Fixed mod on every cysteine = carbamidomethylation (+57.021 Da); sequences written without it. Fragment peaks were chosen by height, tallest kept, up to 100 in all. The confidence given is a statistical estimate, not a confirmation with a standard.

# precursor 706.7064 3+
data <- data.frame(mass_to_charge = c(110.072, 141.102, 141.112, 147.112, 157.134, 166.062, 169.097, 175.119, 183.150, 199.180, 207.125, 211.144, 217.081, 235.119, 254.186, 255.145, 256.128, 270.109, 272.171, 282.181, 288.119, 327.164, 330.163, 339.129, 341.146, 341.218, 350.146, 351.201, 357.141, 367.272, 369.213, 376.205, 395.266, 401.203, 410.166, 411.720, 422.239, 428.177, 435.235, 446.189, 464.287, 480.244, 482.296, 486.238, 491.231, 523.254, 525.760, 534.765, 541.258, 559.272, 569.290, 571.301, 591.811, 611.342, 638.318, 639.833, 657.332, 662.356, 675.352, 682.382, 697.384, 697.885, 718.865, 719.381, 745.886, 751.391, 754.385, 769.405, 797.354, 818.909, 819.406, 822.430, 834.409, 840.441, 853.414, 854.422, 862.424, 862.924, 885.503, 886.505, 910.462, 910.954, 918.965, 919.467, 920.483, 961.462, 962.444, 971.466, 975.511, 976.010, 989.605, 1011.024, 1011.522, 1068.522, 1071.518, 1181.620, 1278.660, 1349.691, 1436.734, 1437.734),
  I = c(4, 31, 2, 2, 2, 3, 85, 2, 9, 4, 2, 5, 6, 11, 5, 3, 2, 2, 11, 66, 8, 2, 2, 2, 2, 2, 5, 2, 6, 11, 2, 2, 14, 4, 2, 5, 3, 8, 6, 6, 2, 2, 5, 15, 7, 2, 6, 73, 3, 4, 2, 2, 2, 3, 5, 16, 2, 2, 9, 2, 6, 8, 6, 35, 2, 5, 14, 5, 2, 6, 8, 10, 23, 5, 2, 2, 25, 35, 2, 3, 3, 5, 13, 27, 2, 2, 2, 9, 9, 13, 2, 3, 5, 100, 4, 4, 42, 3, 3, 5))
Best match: PAILSEASAPIPHDGNLYPR
Confidence: 0.99
Molecular formula: C95H148N26O29; Monoisotopic mass: 2117.0906 Da; Protein: Syntenin-1 (SDCBP, O00560); Taxon: Homo sapiens
Peak annotations: {"1068.52": "y9", "169.10": "b2", "534.77": "y9++", "282.18": "b3", "1278.66": "y11", "862.92": "y16++ isotope", "719.38": "y6", "141.10": "a2", "919.47": "y17++ isotope", "862.42": "y16++", "834.41": "y7", "639.83": "y11++", "486.24": "y8++", "395.27": "b4", "754.39": "y14++", "918.97": "y17++", "976.01": "y18++ isotope", "235.12": "internal-PH", "272.17": "y2", "367.27": "a4", "822.43": "b9-H2O", "675.35": "y12++", "183.15": "internal-PI-CO", "971.47": "y8", "975.51": "y18++", "288.12": "internal-SEA", "819.41": "y15++ isotope", "525.76": "y9-H2O++", "435.24": "y3", "718.87": "y13++", "217.08": "internal-SE", "818.91": "y15++", "751.39": "b8-H2O", "840.44": "b9", "1011.52": "y19++ isotope", "254.19": "a3", "769.41": "b8", "350.15": "internal-PHD", "211.14": "internal-PI", "482.30": "b5", "110.07": "imm H", "401.20": "internal-LSEA", "1181.62": "y10", "611.34": "b6", "1349.69": "y12", "910.46": "y17-NH3++", "1436.73": "y13", "1011.02": "y19++", "255.15": "y2-NH3", "369.21": "internal-SAPI", "270.11": "internal-SEA-H2O", "662.36": "y5", "256.13": "internal-SAP", "682.38": "b7", "853.41": "y16-H2O++", "175.12": "y1", "207.13": "internal-PH-CO", "330.16": "internal-LSE", "464.29": "b5-H2O", "327.16": "internal-ASAP"}

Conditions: The sample derives from Homo sapiens. Fragmentation | HCD.